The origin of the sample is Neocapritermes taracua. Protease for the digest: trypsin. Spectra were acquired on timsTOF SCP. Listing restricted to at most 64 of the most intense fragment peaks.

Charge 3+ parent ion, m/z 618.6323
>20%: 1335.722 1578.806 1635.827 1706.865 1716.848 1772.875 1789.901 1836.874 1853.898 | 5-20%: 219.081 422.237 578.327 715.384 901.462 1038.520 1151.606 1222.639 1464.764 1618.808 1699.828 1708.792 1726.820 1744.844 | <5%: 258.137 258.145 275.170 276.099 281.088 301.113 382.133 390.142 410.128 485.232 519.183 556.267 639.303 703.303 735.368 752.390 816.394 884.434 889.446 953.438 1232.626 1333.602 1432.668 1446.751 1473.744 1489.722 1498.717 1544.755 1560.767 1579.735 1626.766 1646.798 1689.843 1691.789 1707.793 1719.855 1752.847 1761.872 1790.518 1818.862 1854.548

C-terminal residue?
That is lysine (K).

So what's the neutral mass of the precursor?
Computed: 1852.875 Da. Method: (m/z − 1.00728) × 3.

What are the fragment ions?
* 275.170 = y2
* 422.237 = y3
* 578.327 = y5
* 715.384 = y6
* 901.462 = y7
* 1038.520 = y8
* 1151.606 = y9
* 1222.639 = y10
* 1335.722 = y11
* 1464.764 = y12
* 1578.806 = y13
* 1635.827 = y14
* 1706.865 = y15
* 219.081 = b2
* 276.099 = b3
* 390.142 = b4
* 519.183 = b5
* 703.303 = b7
* 816.394 = b8
* 953.438 = b9
* 1333.602 = b12
* 1432.668 = b13
* 1579.735 = b14
* 1707.793 = b15
* 258.145 = y2-NH3
* 884.434 = y7-NH3
* 1446.751 = y12-H2O
* 1618.808 = y14-NH3
* 1689.843 = y15-NH3
* 639.303 = b7-CH4SO
* 752.390 = b8-CH4SO
* 889.446 = b9-CH4SO
* 1853.898 = parent
* 301.113 = internal-GNE
* 1708.792 = b15 isotope

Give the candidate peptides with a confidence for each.
  M[Oxidation]AGNELAIHWHGVFQK (confidence 99%)

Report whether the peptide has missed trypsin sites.
Missed sites: 0.